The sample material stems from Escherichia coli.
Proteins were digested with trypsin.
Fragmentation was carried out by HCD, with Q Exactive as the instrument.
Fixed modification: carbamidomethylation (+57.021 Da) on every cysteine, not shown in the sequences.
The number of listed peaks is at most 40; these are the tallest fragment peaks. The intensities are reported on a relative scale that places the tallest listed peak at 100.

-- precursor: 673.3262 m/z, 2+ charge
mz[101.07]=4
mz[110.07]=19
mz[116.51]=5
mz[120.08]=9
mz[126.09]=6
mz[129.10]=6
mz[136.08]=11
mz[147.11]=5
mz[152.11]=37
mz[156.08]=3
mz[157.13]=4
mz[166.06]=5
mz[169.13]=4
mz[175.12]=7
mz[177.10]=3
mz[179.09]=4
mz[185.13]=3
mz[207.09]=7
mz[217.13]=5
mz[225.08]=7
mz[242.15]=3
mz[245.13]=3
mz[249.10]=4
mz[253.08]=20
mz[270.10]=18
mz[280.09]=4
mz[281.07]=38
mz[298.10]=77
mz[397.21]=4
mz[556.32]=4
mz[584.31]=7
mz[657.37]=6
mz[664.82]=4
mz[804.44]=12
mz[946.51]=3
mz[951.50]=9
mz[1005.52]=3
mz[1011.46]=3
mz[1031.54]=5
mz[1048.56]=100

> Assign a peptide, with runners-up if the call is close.
CHPFFTGK[Crotonyl]QR 0.99

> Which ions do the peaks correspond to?
y8+ = 1048.56, b2+ = 298.10, imm H = 110.07, a2+ = 270.10, y6+ = 804.44, y7+ = 951.50, imm F = 120.08, y1+ = 175.12, y9-H2O++ = 584.31, y5+ = 657.37, y8-NH3+ = 1031.54, internal-PF-CO = 217.13, imm Q = 101.07, y4+ = 556.32, b2-H2O+ = 280.09, internal-PF = 245.13

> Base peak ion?
The peak at m/z 1048.56 comes from y8+, that is, the last 8 residues (PFFTGKQR), charge 1+.

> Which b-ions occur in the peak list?
b2.

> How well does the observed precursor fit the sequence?
Compared with the calculated m/z (673.3271), the error amounts to -1.4 ppm.

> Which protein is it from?
Large ribosomal subunit protein bL31 (rpmE, P0A7N0), residues 40 to 49.